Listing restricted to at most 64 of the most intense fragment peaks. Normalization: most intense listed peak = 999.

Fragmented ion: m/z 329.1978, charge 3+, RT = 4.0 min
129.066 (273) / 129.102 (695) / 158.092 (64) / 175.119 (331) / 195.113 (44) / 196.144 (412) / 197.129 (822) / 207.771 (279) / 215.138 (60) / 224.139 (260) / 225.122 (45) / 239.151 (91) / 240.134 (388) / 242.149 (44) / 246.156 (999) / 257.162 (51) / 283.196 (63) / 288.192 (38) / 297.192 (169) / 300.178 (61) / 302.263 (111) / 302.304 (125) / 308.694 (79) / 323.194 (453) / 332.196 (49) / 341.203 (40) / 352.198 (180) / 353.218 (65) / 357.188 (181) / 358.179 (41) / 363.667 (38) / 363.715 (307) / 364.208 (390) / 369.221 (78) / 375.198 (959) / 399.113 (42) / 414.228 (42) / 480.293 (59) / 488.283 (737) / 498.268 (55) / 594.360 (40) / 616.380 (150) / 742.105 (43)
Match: QIQKLEAR (50%); or QLQKLEAR (50%)
The I/L forms fit the peaks equally well.
What each peak is, assuming the first:
- 246.156: y2
- 375.198: y3
- 488.283: y4
- 323.194: parent-H2O+++
- 364.208: y6-NH3++
- 175.119: y1
- 363.715: y6-H2O++
- 224.139: b2-H2O
- 357.188: y3-H2O
- 352.198: b3-H2O
- 297.192: b5-H2O++
- 616.380: y5
- 308.694: y5++
- 158.092: y1-NH3
- 300.178: y5-NH3++
- 480.293: b4-H2O
- 257.162: internal QK
- 225.122: b2-NH3
- 242.149: b2
- 594.360: b5-NH3

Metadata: The sample derives from Homo sapiens. Recorded for this sample: material: sural nerve. Proteolysis: trypsin. Instrument: Q Exactive HF (fragmentation by HCD).